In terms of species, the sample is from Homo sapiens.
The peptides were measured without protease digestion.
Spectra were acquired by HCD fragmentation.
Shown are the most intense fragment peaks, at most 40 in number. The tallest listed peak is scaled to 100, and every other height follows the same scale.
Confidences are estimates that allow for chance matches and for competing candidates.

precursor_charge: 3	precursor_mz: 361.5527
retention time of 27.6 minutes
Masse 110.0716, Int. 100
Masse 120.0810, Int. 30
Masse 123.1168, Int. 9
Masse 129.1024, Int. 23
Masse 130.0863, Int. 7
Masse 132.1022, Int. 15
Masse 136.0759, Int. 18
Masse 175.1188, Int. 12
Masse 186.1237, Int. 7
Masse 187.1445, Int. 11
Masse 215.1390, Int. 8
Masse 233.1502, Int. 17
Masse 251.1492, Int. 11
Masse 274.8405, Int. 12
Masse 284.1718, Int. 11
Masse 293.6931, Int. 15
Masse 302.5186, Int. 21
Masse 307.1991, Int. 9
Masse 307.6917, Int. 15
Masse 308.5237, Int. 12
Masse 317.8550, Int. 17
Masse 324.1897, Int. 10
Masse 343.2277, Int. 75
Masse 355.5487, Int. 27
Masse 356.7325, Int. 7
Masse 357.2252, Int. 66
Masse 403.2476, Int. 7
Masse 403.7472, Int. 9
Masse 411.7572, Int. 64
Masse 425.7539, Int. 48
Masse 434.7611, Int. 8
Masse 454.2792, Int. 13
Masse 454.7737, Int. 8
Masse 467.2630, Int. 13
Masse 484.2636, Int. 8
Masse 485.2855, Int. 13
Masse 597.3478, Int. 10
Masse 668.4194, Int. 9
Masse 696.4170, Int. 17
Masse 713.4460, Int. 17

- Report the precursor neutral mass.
  First m/z − 1.00728, then × 3: 1081.636 Da.

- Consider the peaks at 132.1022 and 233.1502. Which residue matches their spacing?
  Observed 101.0480, residue mass 101.0477, matched to threonine (T).

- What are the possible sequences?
  * RSRTIVHTL	very strong, 99%

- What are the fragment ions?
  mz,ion
110.07,H immonium
132.10,y1
215.14,y2-H2O
233.15,y2
251.15,b4 2+
307.69,b5 2+
355.55,precursor-H2O 3+
357.23,b6 2+
425.75,b7 2+
454.77,y8-H2O 2+
484.26,b4-NH3
597.35,b5-NH3
696.42,b6-NH3
713.45,b6